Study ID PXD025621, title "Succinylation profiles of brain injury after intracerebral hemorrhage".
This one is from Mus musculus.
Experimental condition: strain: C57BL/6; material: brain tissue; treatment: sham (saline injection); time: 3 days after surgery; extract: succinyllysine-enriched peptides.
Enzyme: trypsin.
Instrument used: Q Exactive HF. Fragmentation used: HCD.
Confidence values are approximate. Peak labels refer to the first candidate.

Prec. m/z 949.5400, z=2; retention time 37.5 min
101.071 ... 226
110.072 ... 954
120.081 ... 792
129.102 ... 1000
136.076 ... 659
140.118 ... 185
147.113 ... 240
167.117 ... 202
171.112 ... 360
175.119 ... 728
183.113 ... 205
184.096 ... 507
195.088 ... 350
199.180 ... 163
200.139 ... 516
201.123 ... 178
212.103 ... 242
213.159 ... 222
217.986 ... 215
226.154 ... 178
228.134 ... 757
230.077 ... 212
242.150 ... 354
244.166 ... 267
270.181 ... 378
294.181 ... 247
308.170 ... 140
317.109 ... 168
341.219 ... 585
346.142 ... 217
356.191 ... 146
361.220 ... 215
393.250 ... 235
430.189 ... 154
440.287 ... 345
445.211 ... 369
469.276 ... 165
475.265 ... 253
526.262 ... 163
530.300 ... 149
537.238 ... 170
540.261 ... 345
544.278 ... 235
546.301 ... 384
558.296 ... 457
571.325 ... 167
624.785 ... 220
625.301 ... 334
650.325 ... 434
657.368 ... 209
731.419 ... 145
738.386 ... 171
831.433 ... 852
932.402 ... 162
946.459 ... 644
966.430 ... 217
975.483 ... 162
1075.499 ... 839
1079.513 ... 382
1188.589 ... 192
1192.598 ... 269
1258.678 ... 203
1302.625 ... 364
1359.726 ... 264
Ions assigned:
  171.112 b2
  175.119 y1
  270.181 b3
  341.219 b4
  440.287 b5
  1258.678 y13
  1359.726 y14
Proposed sequence: GLVAVVTGGASGLGLATAK(succ)R - probable, 90%
Formula: C82H144N24O27; Calculated mass: 1897.0633 Da; Precursor mass error: +1.1 ppm; Matched intensity: 13%